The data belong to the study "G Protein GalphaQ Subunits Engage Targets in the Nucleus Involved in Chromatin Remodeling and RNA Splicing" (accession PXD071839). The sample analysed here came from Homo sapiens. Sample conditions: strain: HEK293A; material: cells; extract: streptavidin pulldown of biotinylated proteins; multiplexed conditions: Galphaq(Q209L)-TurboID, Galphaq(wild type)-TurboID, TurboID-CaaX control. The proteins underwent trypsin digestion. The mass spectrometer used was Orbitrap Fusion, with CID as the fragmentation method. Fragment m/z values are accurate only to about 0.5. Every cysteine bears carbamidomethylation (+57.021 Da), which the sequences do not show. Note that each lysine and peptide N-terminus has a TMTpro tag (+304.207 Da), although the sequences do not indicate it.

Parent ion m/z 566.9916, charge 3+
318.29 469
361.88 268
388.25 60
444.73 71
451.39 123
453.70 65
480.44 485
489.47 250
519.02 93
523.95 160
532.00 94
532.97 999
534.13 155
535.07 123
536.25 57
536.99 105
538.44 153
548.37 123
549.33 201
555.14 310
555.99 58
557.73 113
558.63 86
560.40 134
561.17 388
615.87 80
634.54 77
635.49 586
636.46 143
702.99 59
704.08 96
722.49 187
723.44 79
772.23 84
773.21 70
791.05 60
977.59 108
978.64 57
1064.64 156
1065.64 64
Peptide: TDLQGSASPSK (99%)
Formula: C60[13C]14H125N15[15N]4O25
Theoretical neutral mass: 1697.9445 Da
Mass error: +5.0 ppm
Bond coverage: 6 of 10
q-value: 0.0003
Measured neutral mass: 1697.953 Da
Identified fragments: 532.97 is b8++, 635.49 is y3, 480.44 is b7-H2O++, 318.29 is y3++, 561.17 is precursor-H2O+++, 361.88 is y4++, 489.47 is b7++, 722.49 is y4, 523.95 is b8-H2O++, 1064.64 is b8, 538.44 is y2, 636.46 is y3 M+1, 451.39 is y1, 977.59 is b7, 615.87 is b10-H2O++, 723.44 is y4 M+1, 634.54 is b3, 444.73 is b6-H2O++, 453.70 is b6++, 978.64 is b7 M+1